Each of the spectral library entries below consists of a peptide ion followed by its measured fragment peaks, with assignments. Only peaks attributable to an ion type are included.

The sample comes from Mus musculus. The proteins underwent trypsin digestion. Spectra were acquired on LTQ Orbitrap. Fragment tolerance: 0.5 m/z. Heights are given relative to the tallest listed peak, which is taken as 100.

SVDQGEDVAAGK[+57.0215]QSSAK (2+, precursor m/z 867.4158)
392.19 11 y4
413.17 12 b4-NH3
430.14 12 b4
520.32 13 y5
599.35 9 b6-NH3
616.28 9 b6
687.44 10 y6-H2O
705.44 27 y6
706.46 12 y6 iso1
713.30 13 b7-H2O
717.15 66 y14^2
731.35 15 b7
762.53 64 y7
763.49 22 y7 iso1
794.55 19 b16^2
812.44 16 b8-H2O
830.51 13 b8
833.53 69 y8
834.58 38 y8 iso1
858.74 43 p-H2O^2
886.60 6 y9-H2O
901.44 8 b9
904.59 100 y9
905.62 37 y9 iso1
954.43 8 b10-H2O
972.64 6 b10
1003.64 36 y10
1004.67 23 y10 iso1
1118.68 41 y11
1119.75 23 y11 iso1
1247.70 13 y12
1248.78 11 y12 iso1
1304.74 28 y13
1305.73 16 y13 iso1
1342.64 11 b13
1343.57 7 b13 iso1
Posterior probability: 90%

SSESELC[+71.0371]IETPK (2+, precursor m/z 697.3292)
286.09 8 b3-H2O
345.15 31 y3
474.27 17 y4
520.25 12 b5
587.35 20 y5
588.35 7 y5 iso1
610.53 25 y10^2
633.44 16 b6
688.74 100 p-H2O^2
761.54 32 y6
762.62 11 y6 iso1
807.46 7 b7
874.54 23 y7
1031.47 16 b9-H2O
1049.56 27 b9
1050.64 6 b9 iso1
1090.74 16 y9
1150.52 25 b10
Posterior probability: 90%